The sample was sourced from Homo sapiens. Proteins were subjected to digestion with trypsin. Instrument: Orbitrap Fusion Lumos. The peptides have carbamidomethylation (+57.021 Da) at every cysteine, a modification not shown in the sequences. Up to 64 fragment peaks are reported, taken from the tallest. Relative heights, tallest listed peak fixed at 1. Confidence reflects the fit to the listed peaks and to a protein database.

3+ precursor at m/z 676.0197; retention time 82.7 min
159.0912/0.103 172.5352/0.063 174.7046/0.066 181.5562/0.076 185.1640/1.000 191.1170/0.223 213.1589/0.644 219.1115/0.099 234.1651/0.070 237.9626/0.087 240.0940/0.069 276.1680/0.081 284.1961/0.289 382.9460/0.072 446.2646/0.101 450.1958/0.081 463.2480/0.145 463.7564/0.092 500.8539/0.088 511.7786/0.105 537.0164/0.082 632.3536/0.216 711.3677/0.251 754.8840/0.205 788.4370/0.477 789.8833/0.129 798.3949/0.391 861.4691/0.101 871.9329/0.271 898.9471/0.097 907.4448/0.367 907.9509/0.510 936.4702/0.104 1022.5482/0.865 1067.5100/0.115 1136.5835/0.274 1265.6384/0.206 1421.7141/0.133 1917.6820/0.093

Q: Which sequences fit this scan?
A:
- LVAFSSGVENPHGVWAVTR 0.99

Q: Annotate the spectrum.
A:
159.0912 imm(W)
185.1640 a2
191.1170 int(AF-CO)
213.1589 b2
219.1115 int(AF)
276.1680 y2
284.1961 b3
446.2646 y4
463.2480 y8²⁺
511.7786 y9²⁺
632.3536 y5
711.3677 y13²⁺
754.8840 y14²⁺
788.4370 y7
789.8833 y15-NH3²⁺
798.3949 y15²⁺
871.9329 y16²⁺
898.9471 y17-NH3²⁺
907.4448 y17²⁺
907.9509 y17²⁺ isotope
1022.5482 y9
1136.5835 y10
1265.6384 y11
1421.7141 y13

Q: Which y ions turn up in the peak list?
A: y2, y4, y5, y7, y8, y9, y10, y11, y13, y14, y15, y16 and y17.